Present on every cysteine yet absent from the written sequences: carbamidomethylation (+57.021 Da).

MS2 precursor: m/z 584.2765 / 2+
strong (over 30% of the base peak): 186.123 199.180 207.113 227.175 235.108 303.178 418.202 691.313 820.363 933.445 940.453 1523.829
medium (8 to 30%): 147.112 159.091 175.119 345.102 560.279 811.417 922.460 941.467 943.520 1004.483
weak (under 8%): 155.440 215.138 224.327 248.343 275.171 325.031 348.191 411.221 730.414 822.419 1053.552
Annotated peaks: 175.119 y1; 303.178 y3; 418.202 y4; 691.313 y6; 820.363 y7; 933.445 y8; 1004.483 y9; 235.108 b2; 348.191 b3; 207.113 a2
Sequence: YAIECLN(+0.98)AGR - confident
Mods: deamidation on N7 | Elemental formula: C49H78N14O17S | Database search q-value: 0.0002 | Measured neutral mass: 1166.538 Da

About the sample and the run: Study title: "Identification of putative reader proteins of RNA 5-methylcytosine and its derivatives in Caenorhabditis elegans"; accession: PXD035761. Sample organism: Caenorhabditis elegans. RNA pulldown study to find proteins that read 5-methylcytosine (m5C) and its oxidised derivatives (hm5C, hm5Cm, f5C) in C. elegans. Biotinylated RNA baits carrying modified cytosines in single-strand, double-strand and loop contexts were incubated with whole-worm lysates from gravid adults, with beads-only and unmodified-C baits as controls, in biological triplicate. The proteins underwent trypsin digestion. The measurements were made on Q Exactive. These are deconvoluted peaks, so an ion of higher charge, the precursor included, can appear at its 1+ m/z.